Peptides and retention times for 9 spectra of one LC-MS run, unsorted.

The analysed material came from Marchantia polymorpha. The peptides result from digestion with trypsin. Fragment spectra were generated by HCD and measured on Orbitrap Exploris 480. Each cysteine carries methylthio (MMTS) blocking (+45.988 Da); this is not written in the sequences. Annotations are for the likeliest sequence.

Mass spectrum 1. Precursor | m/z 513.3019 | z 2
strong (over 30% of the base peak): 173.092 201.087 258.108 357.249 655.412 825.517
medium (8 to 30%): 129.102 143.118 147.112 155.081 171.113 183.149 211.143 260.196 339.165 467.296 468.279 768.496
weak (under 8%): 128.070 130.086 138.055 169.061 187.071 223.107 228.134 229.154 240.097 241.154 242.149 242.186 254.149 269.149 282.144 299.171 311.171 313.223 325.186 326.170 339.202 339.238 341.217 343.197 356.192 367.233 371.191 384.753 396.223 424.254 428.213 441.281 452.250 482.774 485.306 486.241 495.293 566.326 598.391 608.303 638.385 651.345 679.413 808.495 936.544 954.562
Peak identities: 147.11 y1, 260.20 y2, 357.25 y3, 485.31 y4, 598.39 y5, 655.41 y6, 768.50 y7, 384.75 y7 2+, 825.52 y8, 954.56 y9, 201.09 b2, 258.11 b3, 371.19 b4, 428.21 b5, 129.10 y1-H2O, 130.09 y1-NH3, 242.19 y2-H2O, 339.24 y3-H2O, 467.30 y4-H2O, 468.28 y4-NH3, 638.39 y6-NH3, 808.50 y8-NH3, 936.54 y9-H2O, 240.10 b3-H2O, 651.35 b7-H2O, 173.09 a2, 343.20 a4, 143.12 internal GL-CO, 169.06 internal EG-H2O, 171.11 internal GL, 183.15 internal PL-CO, 187.07 internal EG, 211.14 internal PL, 228.13 internal GLG, 242.15 internal LQ, 299.17 internal GLQ, 339.20 internal LQP, 341.22 internal GLGL, 396.22 internal GLQP
Assignment: AEGLGLQPLK [secure, 99%]
Retention time: 63.4 min

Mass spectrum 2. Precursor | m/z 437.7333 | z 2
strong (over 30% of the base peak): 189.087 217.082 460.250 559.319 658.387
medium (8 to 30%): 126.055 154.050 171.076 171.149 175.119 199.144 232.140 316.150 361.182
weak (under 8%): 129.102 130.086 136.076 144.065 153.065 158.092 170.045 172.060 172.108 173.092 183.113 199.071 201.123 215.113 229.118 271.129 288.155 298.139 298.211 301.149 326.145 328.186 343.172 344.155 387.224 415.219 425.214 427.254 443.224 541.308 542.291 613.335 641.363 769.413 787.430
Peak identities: 175.12 y1, 232.14 y2, 361.18 y3, 460.25 y4, 559.32 y5, 658.39 y6, 787.43 y7, 217.08 b2, 316.15 b3, 415.22 b4, 158.09 y1-NH3, 215.11 y2-NH3, 343.17 y3-H2O, 344.16 y3-NH3, 443.22 y4-NH3, 541.31 y5-H2O, 542.29 y5-NH3, 641.36 y6-NH3, 769.41 y7-H2O, 199.07 b2-H2O, 298.14 b3-H2O, 189.09 a2, 288.16 a3, 387.22 a4, 171.15 internal VV-CO, 199.14 internal VV, 201.12 internal EV-CO, 229.12 internal EV, 298.21 internal VVV, 328.19 internal EVV, 427.25 internal EVVV
Assignment: SEVVVEGR [secure, 99%]
Retention time: 28.5 min

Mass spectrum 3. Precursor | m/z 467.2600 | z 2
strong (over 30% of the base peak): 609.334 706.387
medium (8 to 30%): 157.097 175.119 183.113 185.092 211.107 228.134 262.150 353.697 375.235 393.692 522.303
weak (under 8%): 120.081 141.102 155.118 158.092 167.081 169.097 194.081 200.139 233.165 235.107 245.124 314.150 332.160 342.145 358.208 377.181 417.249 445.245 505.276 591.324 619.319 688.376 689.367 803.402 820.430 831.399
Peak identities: 175.12 y1, 262.15 y2, 375.24 y3, 522.30 y4, 609.33 y5, 706.39 y6, 353.70 y6 2+, 820.43 y7, 228.13 b2, 158.09 y1-NH3, 245.12 y2-NH3, 358.21 y3-NH3, 505.28 y4-NH3, 591.32 y5-H2O, 688.38 y6-H2O, 689.37 y6-NH3, 803.40 y7-NH3, 211.11 b2-NH3, 200.14 a2, 157.10 internal PS-CO, 167.08 internal PS-H2O, 185.09 internal PS, 235.11 internal SF, 314.15 internal PSF-H2O, 332.16 internal PSF, 445.25 internal PSFI, 120.08 immonium F
Assignment: LNPSFISR [secure, 99%]
Retention time: 57.2 min

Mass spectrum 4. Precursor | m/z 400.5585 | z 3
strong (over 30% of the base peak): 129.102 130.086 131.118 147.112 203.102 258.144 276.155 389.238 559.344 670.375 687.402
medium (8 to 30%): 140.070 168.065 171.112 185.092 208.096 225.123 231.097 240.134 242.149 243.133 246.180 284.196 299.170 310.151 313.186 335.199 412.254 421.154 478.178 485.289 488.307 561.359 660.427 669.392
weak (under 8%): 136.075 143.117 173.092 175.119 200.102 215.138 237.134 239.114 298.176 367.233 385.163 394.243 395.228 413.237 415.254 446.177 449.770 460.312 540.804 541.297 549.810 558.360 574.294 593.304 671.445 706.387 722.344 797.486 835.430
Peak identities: 147.11 y1, 246.18 y2, 460.31 y4, 561.36 y5, 660.43 y6, 797.49 y7, 449.77 y8 2+, 485.29 y9 2+, 549.81 y10 2+, 231.10 b2, 129.10 y1-H2O, 130.09 y1-NH3, 540.80 y10-H2O 2+, 541.30 y10-NH3 2+, 722.34 b7-H2O, 203.10 a2, 310.15 internal ATH, 415.25 internal VTTL
Assignment: TEATHVTTLVK [secure, 99%]
Retention time: 34.3 min

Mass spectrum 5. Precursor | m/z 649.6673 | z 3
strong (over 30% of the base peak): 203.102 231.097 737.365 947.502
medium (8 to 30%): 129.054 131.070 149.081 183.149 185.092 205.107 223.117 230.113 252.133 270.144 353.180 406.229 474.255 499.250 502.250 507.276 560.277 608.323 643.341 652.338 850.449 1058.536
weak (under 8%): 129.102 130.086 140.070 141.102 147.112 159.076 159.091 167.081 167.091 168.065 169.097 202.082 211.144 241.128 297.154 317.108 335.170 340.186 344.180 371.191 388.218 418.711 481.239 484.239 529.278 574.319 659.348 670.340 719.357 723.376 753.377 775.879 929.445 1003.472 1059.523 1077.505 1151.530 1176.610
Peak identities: 147.11 y1, 406.23 y4, 507.28 y5, 608.32 y6, 737.37 y7, 850.45 y8, 947.50 y9, 474.26 y9 2+, 1176.61 y11, 723.38 y14 2+, 231.10 b2, 344.18 b3, 502.25 b5, 670.34 b7, 129.10 y1-H2O, 130.09 y1-NH3, 388.22 y4-H2O, 719.36 y7-H2O, 1058.54 y10-NH3, 529.28 y10-H2O 2+, 484.24 b5-H2O, 753.38 b8-H2O, 203.10 a2, 141.10 internal PA-CO, 159.08 internal GT, 169.10 internal PA, 183.15 internal PL-CO, 211.14 internal PL, 230.11 internal TQ, 252.13 internal TPA-H2O, 270.14 internal TPA, 340.19 internal PLE, 371.19 internal TPAT, 499.25 internal PATTQ
Assignment: TEIGTPATTQPLETTSTAK [secure, 99%]
Retention time: 58.2 min

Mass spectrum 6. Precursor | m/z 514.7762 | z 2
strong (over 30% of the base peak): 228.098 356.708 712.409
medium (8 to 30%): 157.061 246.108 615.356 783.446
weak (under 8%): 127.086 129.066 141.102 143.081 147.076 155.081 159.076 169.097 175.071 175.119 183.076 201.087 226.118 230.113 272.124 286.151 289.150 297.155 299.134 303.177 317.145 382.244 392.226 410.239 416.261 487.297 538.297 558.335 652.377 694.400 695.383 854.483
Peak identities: 175.12 y1, 303.18 y2, 416.26 y3, 487.30 y4, 558.34 y5, 615.36 y6, 712.41 y7, 356.71 y7 2+, 783.45 y8, 392.23 y8 2+, 854.48 y9, 175.07 b2, 246.11 b3, 317.15 b4, 286.15 y2-NH3, 695.38 y7-NH3, 157.06 b2-H2O, 228.10 b3-H2O, 299.13 b4-H2O, 147.08 a2, 289.15 a4, 127.09 internal PG-CO, 129.07 internal GA, 141.10 internal AP-CO, 143.08 internal AA, 155.08 internal PG, 159.08 internal SA, 169.10 internal AP, 226.12 internal APG, 230.11 internal SAA, 297.16 internal AAPG, 410.24 internal PGAAL, 538.30 internal PGAALQ
Assignment: SSAAPGAALQR [secure, 99%]
Retention time: 31.3 min

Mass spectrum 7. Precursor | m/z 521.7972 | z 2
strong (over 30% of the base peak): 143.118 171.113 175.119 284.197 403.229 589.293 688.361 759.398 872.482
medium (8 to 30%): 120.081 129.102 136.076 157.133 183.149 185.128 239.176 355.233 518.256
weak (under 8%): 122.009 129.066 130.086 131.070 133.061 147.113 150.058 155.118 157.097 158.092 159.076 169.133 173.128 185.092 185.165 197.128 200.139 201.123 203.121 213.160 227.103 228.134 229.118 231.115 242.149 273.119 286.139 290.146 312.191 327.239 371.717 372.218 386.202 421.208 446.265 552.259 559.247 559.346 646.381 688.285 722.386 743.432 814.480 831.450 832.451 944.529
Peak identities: 175.12 y1, 290.15 y2, 403.23 y3, 518.26 y4, 589.29 y5, 688.36 y6, 759.40 y7, 872.48 y8, 171.11 b2, 284.20 b3, 355.23 b4, 158.09 y1-NH3, 273.12 y2-NH3, 386.20 y3-NH3, 143.12 a2, 327.24 a4, 157.13 internal LA-CO, 185.13 internal LA, 185.17 internal VL-CO, 201.12 internal DL-CO, 213.16 internal VL, 229.12 internal DL, 242.15 internal AVA, 286.14 internal VAD
Assignment: AVLAVADLDR [secure, 99%]
Retention time: 71.2 min

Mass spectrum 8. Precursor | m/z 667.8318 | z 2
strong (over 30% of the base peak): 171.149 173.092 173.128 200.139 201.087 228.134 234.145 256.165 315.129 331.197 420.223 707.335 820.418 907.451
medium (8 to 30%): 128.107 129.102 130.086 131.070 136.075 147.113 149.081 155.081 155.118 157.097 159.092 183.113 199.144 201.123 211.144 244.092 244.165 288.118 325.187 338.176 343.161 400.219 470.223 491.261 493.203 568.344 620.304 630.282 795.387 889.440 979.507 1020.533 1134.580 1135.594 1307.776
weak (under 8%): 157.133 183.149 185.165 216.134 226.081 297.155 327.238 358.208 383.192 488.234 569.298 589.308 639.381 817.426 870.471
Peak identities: 147.11 y1, 234.15 y2, 420.22 y3, 491.26 y4, 620.30 y5, 707.34 y6, 820.42 y7, 907.45 y8, 1020.53 y9, 1134.58 y10, 201.09 b2, 315.13 b3, 129.10 y1-H2O, 130.09 y1-NH3, 216.13 y2-H2O, 889.44 y8-H2O, 173.09 a2, 173.13 internal LS-CO, 183.11 internal LS-H2O, 200.14 internal NL-CO, 201.12 internal LS, 226.08 internal EN-H2O, 228.13 internal NL, 244.09 internal EN, 288.12 internal SEA, 159.09 immonium W
Assignment: AENLSLSEAWSK [secure, 99%]
Retention time: 75.5 min

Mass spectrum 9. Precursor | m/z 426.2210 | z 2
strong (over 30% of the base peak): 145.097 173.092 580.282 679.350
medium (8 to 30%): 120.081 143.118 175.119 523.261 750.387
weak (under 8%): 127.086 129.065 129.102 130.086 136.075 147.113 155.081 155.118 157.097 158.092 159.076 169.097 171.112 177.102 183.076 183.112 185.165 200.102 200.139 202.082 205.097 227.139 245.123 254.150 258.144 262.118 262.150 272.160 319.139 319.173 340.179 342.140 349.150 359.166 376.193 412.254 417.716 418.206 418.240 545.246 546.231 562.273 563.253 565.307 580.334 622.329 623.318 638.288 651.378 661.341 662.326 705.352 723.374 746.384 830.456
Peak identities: 175.12 y1, 262.15 y2, 376.19 y3, 523.26 y4, 580.28 y5, 679.35 y6, 340.18 y6 2+, 750.39 y7, 173.09 b2, 272.16 b3, 158.09 y1-NH3, 245.12 y2-NH3, 359.17 y3-NH3, 562.27 y5-H2O, 563.25 y5-NH3, 661.34 y6-H2O, 662.33 y6-NH3, 155.08 b2-H2O, 254.15 b3-H2O, 145.10 a2, 129.10 internal VG-CO, 143.12 internal AV-CO, 157.10 internal VG, 171.11 internal AV, 177.10 internal GF-CO, 202.08 internal NS, 205.10 internal GF, 262.12 internal FN, 319.14 internal GFN, 349.15 internal FNS, 418.21 internal VGFN, 120.08 immonium F
Assignment: TAVGFNSR [secure, 99%]
Retention time: 33.1 min